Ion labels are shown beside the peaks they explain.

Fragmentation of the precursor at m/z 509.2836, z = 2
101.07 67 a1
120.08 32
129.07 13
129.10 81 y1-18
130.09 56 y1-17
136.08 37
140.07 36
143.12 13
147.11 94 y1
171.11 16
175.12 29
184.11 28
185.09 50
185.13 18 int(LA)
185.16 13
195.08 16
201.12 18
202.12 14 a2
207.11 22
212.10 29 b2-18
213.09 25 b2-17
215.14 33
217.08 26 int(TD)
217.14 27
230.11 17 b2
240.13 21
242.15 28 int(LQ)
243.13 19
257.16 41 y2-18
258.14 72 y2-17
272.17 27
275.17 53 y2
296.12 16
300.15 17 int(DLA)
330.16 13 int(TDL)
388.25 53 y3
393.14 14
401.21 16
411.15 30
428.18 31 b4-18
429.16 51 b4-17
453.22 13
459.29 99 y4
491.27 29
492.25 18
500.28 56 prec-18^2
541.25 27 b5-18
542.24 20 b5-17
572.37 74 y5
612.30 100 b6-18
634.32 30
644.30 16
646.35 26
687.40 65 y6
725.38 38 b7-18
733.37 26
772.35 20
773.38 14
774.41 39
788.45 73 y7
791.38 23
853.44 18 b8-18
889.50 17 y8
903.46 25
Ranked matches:
1. QTTDLALQK, probability 99%
Elemental formula: C43H76N12O16
Calculated mass: 1016.5502 Da
Bond coverage: 8 of 8
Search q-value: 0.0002
Source protein: NirV (VC_A1077, Q9KKM6)
Measured neutral mass: 1016.553 Da

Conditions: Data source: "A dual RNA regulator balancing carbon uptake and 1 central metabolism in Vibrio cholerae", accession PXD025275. The sample originates from Vibrio cholerae O1 biovar El Tor str. N16961. The sample: material: cell lysate immunoprecipitate; genotype: wild type with SPA-tagged vcdP over-expression plasmid; treatment: anti-FLAG pull-down; medium: LB; time: mid-log phase. Peptides were produced with trypsin as the protease. MS2 spectra: HCD, acquired on Q Exactive Plus.